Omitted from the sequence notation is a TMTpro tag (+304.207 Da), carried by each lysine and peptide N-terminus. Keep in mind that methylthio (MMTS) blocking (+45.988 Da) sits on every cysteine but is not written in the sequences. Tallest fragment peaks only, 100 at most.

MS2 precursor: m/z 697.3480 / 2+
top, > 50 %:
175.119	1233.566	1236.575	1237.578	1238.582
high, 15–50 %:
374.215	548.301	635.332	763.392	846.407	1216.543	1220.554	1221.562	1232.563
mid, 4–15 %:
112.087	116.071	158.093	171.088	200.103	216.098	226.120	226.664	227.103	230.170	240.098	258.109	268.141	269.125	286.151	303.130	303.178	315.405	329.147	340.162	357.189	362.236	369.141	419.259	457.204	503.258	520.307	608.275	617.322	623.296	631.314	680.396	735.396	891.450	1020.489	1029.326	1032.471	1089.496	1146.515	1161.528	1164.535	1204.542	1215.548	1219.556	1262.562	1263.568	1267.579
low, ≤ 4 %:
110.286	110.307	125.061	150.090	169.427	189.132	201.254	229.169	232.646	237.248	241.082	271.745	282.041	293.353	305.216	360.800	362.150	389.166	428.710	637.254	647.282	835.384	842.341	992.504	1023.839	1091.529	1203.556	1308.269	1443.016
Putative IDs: {"GGESQQEAQR": "confident, 99%"}
Error: -7.4 ppm; Explained intensity: 31%; Bond coverage: 9 of 9; Protein: Nuclear mitotic apparatus protein 1 (NUMA1, Q14980); Measured neutral mass: 1392.681 Da; Order not shown by the fragments: none
Fragment ions:
175.12  y1 +R
303.18  y2 +Q
374.22  y3 +A
503.26  y4 +E
631.31  y5 +Q
846.41  y7 +SQ
1032.47  y9 +GE
362.24  b1 +G
419.26  b2 +G
548.30  b3 +E
635.33  b4 +S
763.39  b5 +Q
891.45  b6 +Q
1020.49  b7 +E
1091.53  b8 +A
158.09  y1-NH3
286.15  y2-NH3
357.19  y3-NH3
617.32  b4-H2O
520.31  a3
735.40  a5
992.50  a7
329.15  internal QEA
457.20  internal QQEA
112.09  imm. R-NH3
305.22  cleaved tag

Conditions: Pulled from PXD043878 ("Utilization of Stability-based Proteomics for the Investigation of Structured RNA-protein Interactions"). organism=Homo sapiens. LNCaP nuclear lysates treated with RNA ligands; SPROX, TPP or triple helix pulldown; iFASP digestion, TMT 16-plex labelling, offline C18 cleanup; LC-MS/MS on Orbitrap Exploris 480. Sample details: strain: LNCaP; material: nuclear lysate. For digestion, trypsin was used. MS/MS on Orbitrap Exploris 480, fragmentation by HCD.